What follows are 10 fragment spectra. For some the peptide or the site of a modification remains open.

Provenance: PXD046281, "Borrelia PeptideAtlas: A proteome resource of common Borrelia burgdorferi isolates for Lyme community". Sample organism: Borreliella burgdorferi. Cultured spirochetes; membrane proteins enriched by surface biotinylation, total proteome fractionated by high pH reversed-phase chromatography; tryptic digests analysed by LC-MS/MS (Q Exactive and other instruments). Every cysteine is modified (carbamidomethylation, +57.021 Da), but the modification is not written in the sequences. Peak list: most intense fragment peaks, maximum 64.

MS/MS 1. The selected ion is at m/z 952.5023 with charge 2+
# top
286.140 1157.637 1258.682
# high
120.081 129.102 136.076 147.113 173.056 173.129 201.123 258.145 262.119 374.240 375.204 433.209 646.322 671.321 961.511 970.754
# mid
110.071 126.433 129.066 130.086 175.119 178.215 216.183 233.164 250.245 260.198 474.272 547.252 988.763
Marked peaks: none
Call: not identified

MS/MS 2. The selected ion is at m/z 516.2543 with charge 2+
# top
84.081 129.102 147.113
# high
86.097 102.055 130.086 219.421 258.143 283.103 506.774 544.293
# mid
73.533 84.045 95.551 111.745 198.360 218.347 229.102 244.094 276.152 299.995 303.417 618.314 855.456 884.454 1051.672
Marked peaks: none
Call: no peptide assigned

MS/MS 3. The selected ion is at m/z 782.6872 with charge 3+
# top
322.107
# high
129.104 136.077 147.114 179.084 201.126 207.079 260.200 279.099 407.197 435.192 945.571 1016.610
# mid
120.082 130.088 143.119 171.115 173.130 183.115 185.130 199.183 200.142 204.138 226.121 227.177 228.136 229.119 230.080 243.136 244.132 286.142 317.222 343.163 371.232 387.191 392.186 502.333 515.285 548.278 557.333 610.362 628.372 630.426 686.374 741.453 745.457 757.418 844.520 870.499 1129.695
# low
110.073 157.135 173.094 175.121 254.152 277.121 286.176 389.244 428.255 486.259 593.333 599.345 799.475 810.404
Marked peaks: none
Call: unknown

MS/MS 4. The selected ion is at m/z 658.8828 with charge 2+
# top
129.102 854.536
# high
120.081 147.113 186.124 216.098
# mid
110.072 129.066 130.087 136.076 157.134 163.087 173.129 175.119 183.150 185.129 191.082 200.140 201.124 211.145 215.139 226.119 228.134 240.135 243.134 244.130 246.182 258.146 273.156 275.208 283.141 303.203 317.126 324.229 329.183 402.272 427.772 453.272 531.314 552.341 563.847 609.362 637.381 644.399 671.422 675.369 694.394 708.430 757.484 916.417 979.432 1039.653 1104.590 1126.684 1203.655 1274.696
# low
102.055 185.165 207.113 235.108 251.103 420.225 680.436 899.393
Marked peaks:
- 147.11: y1 +K
- 246.18: y2 +V
- 303.20: y3 +G
- 402.27: y4 +V
- 531.31: y5 +E
- 644.40: y6 +I
- 757.48: y7 +L
- 854.54: y8 +P
- 427.77: y8++
- 1039.65: y10 +GK
- 1126.68: y11 +S
- 563.85: y11++
- 129.10: y1-H2O
- 130.09: y1-NH3
- 273.16: int(SGK)
- 324.23: int(PLI)
- 453.27: int(PLIE)
- 552.34: int(PLIEV)
- 609.36: int(PLIEVG)
- 102.06: immonium E
- 120.08: immonium F
Call: [+42.0106]-FSGKPLIEVGVK at M+1 (0.90)
Matched intensity: 55%
Residues the ladder does not order: G3-K4

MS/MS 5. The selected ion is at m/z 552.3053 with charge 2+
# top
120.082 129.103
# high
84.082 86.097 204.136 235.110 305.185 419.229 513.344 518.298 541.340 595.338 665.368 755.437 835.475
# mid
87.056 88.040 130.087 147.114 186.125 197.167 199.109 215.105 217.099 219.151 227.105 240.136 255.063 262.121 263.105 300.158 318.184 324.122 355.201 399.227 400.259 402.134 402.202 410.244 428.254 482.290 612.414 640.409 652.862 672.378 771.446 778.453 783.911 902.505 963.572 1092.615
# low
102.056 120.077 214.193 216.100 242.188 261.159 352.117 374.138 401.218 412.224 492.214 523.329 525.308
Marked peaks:
- 147.11: y1 +K
- 204.14: y2 +G
- 541.34: b5
- 640.41: b6 +V
- 771.45: b7 +M
- 129.10: y1-H2O
- 130.09: y1-NH3
- 186.13: y2-H2O
- 240.14: b2-H2O
- 523.33: b5-H2O
- 513.34: a5
- 612.41: a6
- 84.08: immonium K-NH3
- 86.10: immonium L/I
- 102.06: immonium E
Call: [+42.0106]-KSLAVVMEGK (0.90)
Matched intensity: 34%
Residues the ladder does not order: K1-V5

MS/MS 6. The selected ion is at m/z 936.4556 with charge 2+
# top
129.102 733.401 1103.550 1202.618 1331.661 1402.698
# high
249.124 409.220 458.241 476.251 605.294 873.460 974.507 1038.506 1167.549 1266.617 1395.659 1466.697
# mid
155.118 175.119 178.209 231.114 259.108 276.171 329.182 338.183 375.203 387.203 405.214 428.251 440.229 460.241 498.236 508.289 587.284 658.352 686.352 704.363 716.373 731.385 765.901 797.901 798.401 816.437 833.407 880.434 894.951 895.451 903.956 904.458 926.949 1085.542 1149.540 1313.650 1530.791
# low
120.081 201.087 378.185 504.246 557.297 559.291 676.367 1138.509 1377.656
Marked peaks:
- 175.12: y1 +R
- 338.18: y2 +Y
- 409.22: y3 +A
- 508.29: y4 +V
- 733.40: y6 +PQ
- 880.43: y7 +M[+15.9949]
- 1038.51: y9 +TG
- 1167.55: y10 +E
- 1266.62: y11 +V
- 1395.66: y12 +E
- 1466.70: y13 +A
- 797.90: y14++ +K
- 405.21: b3 +EFK
- 476.25: b4 +A
- 605.29: b5 +E
- 704.36: b6 +V
- 833.41: b7 +E
- 1138.51: b10 +TGM[+15.9949]
- 716.37: y6-NH3
- 816.44: y7-CH4SO
- 873.46: y8-CH4SO
- 974.51: y9-CH4SO
- 1103.55: y10-CH4SO
- 1149.54: y10-H2O
- 1202.62: y11-CH4SO
- 1331.66: y12-CH4SO
- 1377.66: y12-H2O
- 1402.70: y13-CH4SO
- 1530.79: y14-CH4SO
- 765.90: y14-CH4SO++
- 259.11: b2-H2O
- 387.20: b3-H2O
- 458.24: b4-H2O
- 587.28: b5-H2O
- 686.35: b6-H2O
- 249.12: a2
- 676.37: a6
- 903.96: precursor-CH4SO++
- 926.95: precursor-H2O++
- 201.09: int(AE)
- 276.17: int(FK)
- 329.18: int(KAE)
- 428.25: int(KAEV)
- 559.29: int(PQVAY)
- 120.08: immonium F
- 798.40: y14++ iso1
- 904.46: precursor-CH4SO++ iso1
Call: EFKAEVETGM[+15.9949]PQVAYR at M+1 (0.99)
Matched intensity: 81%
Residues the ladder does not order: E1-F2, T8-G9, P11-Q12

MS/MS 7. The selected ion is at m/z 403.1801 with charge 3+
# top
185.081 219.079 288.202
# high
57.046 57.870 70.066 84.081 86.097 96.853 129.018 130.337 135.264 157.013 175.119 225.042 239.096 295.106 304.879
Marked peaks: none
Call: unidentified

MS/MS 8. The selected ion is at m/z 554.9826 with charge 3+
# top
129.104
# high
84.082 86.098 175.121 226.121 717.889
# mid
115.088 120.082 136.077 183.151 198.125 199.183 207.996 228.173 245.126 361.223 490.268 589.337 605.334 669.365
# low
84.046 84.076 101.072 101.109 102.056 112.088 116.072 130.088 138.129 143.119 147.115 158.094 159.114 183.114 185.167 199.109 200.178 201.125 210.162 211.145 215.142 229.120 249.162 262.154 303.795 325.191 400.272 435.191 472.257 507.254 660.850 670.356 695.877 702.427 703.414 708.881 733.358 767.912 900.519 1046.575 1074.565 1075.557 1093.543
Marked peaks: none
Call: no reliable match

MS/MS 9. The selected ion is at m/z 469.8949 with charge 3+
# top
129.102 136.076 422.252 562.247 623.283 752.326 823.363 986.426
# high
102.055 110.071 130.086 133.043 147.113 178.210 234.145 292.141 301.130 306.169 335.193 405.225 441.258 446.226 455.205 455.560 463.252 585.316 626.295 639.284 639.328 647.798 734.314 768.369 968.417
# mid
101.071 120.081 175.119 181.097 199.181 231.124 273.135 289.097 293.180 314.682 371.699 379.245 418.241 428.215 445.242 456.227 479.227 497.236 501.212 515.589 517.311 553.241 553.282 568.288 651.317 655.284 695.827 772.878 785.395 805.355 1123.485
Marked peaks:
- 147.11: y1 +K
- 234.15: y2 +S
- 335.19: y3 +T
- 463.25: y4 +Q
- 623.28: y5 +C
- 752.33: y6 +E
- 823.36: y7 +A
- 986.43: y8 +Y
- 1123.49: y9 +H
- 562.25: y9++
- 626.30: y10++ +K
- 129.10: y1-H2O
- 130.09: y1-NH3
- 445.24: y4-H2O
- 446.23: y4-NH3
- 734.31: y6-H2O
- 805.36: y7-H2O
- 968.42: y8-H2O
- 553.24: y9-H2O++
- 273.14: int(HY-CO)
- 289.10: int(CQ)
- 301.13: int(HY)
- 501.21: int(HYAE)
- 101.07: immonium Q
- 102.06: immonium E
- 110.07: immonium H
- 133.04: immonium C(cam)
- 136.08: immonium Y
Call: [+42.0106]-IKHYAECQTSK at M+1 (0.90)
Matched intensity: 62%
Residues the ladder does not order: none

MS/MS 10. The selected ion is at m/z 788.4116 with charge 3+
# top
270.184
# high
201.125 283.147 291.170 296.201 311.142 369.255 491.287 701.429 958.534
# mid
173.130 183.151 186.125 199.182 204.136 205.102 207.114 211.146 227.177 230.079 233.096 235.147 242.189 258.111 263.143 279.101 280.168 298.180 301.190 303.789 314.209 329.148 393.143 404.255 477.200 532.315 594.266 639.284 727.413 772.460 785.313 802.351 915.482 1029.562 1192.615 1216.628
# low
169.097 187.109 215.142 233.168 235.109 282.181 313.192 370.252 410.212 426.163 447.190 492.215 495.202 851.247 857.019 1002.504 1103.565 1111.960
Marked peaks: none
Call: no reliable match